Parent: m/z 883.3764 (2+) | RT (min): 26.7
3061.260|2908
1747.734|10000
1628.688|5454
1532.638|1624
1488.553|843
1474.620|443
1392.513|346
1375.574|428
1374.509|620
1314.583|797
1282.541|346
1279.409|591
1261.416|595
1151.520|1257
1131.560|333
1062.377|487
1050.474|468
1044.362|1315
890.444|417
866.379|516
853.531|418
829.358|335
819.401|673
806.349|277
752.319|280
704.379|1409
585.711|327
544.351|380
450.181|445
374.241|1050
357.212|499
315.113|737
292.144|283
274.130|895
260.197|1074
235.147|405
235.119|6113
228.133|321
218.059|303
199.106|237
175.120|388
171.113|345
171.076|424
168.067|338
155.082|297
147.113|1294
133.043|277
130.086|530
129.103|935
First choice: HPGC(cam)YTC(cam)ADC(cam)GLNLK
Probability correct: 99%
Precursor mass error: +0.0 ppm | Cleavages seen: 13 of 14 | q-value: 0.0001 | Protein's organism: Homo sapiens
What each peak is:
3061.260|2908 = ?
1747.734|10000 = ?
1628.688|5454 = y14
1532.638|1624 = ?
1488.553|843 = b13-H2O
1474.620|443 = y12
1392.513|346 = b12
1375.574|428 = ?
1374.509|620 = b12-H2O
1314.583|797 = y11
1282.541|346 = ?
1279.409|591 = ?
1261.416|595 = b11-H2O
1151.520|1257 = y10
1131.560|333 = ?
1062.377|487 = b9
1050.474|468 = y9
1044.362|1315 = b9-H2O
890.444|417 = y8
866.379|516 = ?
853.531|418 = ?
829.358|335 = ?
819.401|673 = y7
806.349|277 = ?
752.319|280 = ?
704.379|1409 = y6
585.711|327 = ?
544.351|380 = y5
450.181|445 = ?
374.241|1050 = y3
357.212|499 = y3-NH3
315.113|737 = PGC(cam) internal
292.144|283 = b3
274.130|895 = b3-H2O
260.197|1074 = y2
235.147|405 = ?
235.119|6113 = b2
228.133|321 = LN internal
218.059|303 = GC(cam) internal
199.106|237 = ?
175.120|388 = ?
171.113|345 = GL internal
171.076|424 = ?
168.067|338 = ?
155.082|297 = PG internal
147.113|1294 = y1
133.043|277 = imm(C(cam))
130.086|530 = y1-NH3
129.103|935 = y1-H2O

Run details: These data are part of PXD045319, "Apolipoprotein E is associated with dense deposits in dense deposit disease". The sample was sourced from Homo sapiens. Recorded for this sample: material: laser-microdissected glomeruli (FFPE kidney biopsy). enzyme=trypsin.